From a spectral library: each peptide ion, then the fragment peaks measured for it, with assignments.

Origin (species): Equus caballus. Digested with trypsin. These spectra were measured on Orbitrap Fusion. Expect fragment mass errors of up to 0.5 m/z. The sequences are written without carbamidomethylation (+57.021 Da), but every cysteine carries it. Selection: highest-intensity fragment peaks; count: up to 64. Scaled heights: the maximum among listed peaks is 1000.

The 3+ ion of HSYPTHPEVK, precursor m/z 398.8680
129.14 <102> <y1-H2O+>
147.09 <44> <y1+>
199.14 <77>
225.14 <35> <b2+>
227.20 <38>
228.24 <33>
236.85 <56>
246.24 <211> <y2+>
255.18 <211>
270.48 <37>
273.27 <50>
296.25 <66>
299.22 <232>
305.28 <43>
323.04 <41>
326.26 <55>
327.10 <49>
328.19 <35>
330.31 <60>
339.22 <69>
340.14 <54>
341.10 <56>
348.23 <89>
352.23 <55>
353.25 <178> <b6-H2O++ or y9+++>
354.12 <40>
355.11 <37>
356.08 <46>
362.32 <241> <b6++>
363.21 <61>
366.61 <62>
367.72 <42>
369.23 <50>
370.25 <44>
377.65 <127>
378.73 <42>
380.18 <215>
381.12 <749>
382.08 <142>
383.17 <64>
383.96 <55>
384.88 <45>
387.12 <90>
388.21 <52>
389.51 <195>
390.36 <116>
393.09 <1000> <precursor-H2O+++>
404.27 <49>
416.98 <69>
466.41 <109> <b8-H2O++>
467.74 <66>
472.33 <331> <y4+>
473.33 <51> <y4+ iso1>
475.46 <589> <b8++>
485.66 <52>
491.37 <42>
510.95 <38>
515.89 <48>
524.91 <180> <b9++>
529.43 <71>
533.95 <209>
541.44 <118>
568.35 <57>
586.30 <67> <b5+>
ID confidence: firm

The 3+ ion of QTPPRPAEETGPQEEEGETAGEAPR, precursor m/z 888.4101
343.24 <129> <y3+>
529.33 <252> <y5+>
530.20 <54> <y5+ iso1>
563.37 <48> <b5-NH3+>
600.36 <182> <y6+>
701.40 <198> <y7+>
702.38 <62> <y7+ iso1>
710.17 <54>
742.65 <90>
750.70 <170>
751.58 <149>
760.00 <55> <b14++>
774.59 <84>
778.97 <136> <y15++>
806.24 <68>
812.29 <1000> <y23+++>
816.12 <102>
824.51 <123> <b15++>
825.34 <49>
829.39 <90> <y16++>
830.48 <119> <y8+>
853.36 <58>
856.65 <55>
860.23 <51>
861.39 <66>
867.57 <132>
869.14 <193>
870.66 <264>
871.54 <139>
872.61 <62>
876.87 <464>
879.34 <57>
880.17 <79>
882.65 <228> <precursor-H2O+++>
917.65 <74> <b17++>
973.21 <81> <b18-H2O++>
982.24 <74> <b18++>
989.60 <91> <b9-NH3+>
990.46 <52> <b9-NH3+ iso1>
1006.22 <61>
1015.25 <83>
1016.44 <181> <y10+>
1017.56 <76> <y10+ iso1>
1024.15 <99>
1032.77 <86> <b19++>
1042.70 <58> <y20++>
1050.32 <102>
1051.16 <75>
1059.52 <143>
1068.35 <138> <b20++>
1090.56 <91> <b10-NH3+>
1145.48 <74> <y11+>
1147.53 <80> <b11-NH3+>
1152.24 <118> <b22-H2O++>
1153.17 <71>
1161.24 <161> <b22++>
1162.15 <82>
1164.57 <48> <b11+>
1187.77 <89> <b23-H2O++>
1196.85 <119> <b23++>
1197.59 <57>
1217.92 <657> <y23++>
1218.74 <215>
1274.48 <63> <y12+>
ID confidence: firm

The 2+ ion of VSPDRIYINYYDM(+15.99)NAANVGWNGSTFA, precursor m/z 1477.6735
831.54 <176> <b7+>
839.42 <214> <y8+>
840.42 <113> <y8+ iso1>
916.49 <135> <a8+ or b15++>
938.41 <206> <y9+>
944.59 <395> <b8+>
945.54 <186> <b8+ iso1>
946.44 <126>
1008.80 <170>
1009.75 <118>
1052.57 <193> <y10+>
1058.63 <260> <b9+>
1059.57 <183> <b9+ iso1>
1171.83 <177>
1194.76 <148> <y12+>
1202.79 <192>
1216.72 <128>
1219.69 <164>
1221.74 <319> <b10+>
1222.80 <175> <b10+ iso1>
1237.33 <206>
1246.88 <193>
1257.52 <137>
1265.84 <143>
1267.10 <117>
1291.97 <141>
1308.91 <131>
1309.93 <155>
1333.89 <154>
1350.77 <152>
1367.73 <125> <b11-NH3+>
1376.24 <179>
1384.88 <1000> <y24++ or b11+>
1385.72 <433>
1406.43 <114>
1411.94 <115>
1412.99 <152>
1413.97 <154>
1415.91 <135>
1420.56 <144>
1421.85 <136>
1424.09 <136>
1425.03 <428>
1426.28 <154>
1433.41 <264>
1434.25 <130>
1437.80 <138>
1438.97 <115>
1440.08 <120>
1446.08 <165>
1451.14 <167>
1455.66 <123> <y14+>
1460.71 <165>
1499.70 <299> <b12+>
1500.76 <277> <b12+ iso1>
1501.92 <126>
1555.10 <124>
1570.71 <115> <y15+>
1604.29 <169>
1831.92 <199> <b15+>
1832.90 <256> <b15+ iso1>
1902.92 <179> <b16+>
1903.89 <287>
1904.89 <184>
ID confidence: firm